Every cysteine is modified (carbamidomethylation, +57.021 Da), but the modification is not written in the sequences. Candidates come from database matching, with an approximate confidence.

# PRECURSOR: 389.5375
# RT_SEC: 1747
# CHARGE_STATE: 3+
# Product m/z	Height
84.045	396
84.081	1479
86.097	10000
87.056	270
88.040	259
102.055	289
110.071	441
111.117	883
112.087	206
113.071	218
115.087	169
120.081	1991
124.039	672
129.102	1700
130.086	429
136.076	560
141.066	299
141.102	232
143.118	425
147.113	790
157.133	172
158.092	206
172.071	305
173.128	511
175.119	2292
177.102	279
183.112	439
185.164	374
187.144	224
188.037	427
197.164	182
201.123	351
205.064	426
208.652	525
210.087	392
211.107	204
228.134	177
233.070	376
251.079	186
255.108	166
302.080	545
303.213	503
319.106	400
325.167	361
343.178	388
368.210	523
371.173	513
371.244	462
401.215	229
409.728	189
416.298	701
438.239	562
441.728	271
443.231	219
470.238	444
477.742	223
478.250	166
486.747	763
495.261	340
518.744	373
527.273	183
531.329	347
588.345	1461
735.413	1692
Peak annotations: 175.119 (y1+); 303.213 (y2+); 416.298 (y3+); 208.652 (y3++); 531.329 (y4+); 588.345 (y5+); 735.413 (y6+); 368.210 (y6++); 441.728 (y7++); 470.238 (y8++); 228.134 (b2+); 158.092 (y1-NH3+); 409.728 (y7-CH4SO++); 438.239 (y8-CH4SO++); 518.744 (y9-NH3++); 211.107 (b2-NH3+); 172.071 (internal NG); 205.064 (internal GM(ox)); 319.106 (internal NGM(ox)); 84.081 (imm. K-NH3); 86.097 (imm. L/I); 87.056 (imm. N); 88.040 (imm. D); 112.087 (imm. R-NH3); 120.081 (imm. F)
Best match: INGM(ox)FGDIKR (confidence 99%)
Molecular formula: C50H83N15O15S
Precursor mass error: -0.6 ppm
Matched intensity: 62%
Cleavages seen: 8 of 9
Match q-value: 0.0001
Residues whose order the peaks leave open: I1-N2

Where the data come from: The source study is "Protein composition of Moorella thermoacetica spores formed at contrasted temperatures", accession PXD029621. In terms of species, the sample is from Moorella thermoacetica ATCC 39073. The sample: strain: ATCC 39073; material: spores; treatment: sporulation at 55 °C; medium: meat liver agar; extract: total spore protein extract. The peptides result from digestion with trypsin. Fragmentation was carried out by HCD, with Exactive Plus as the instrument.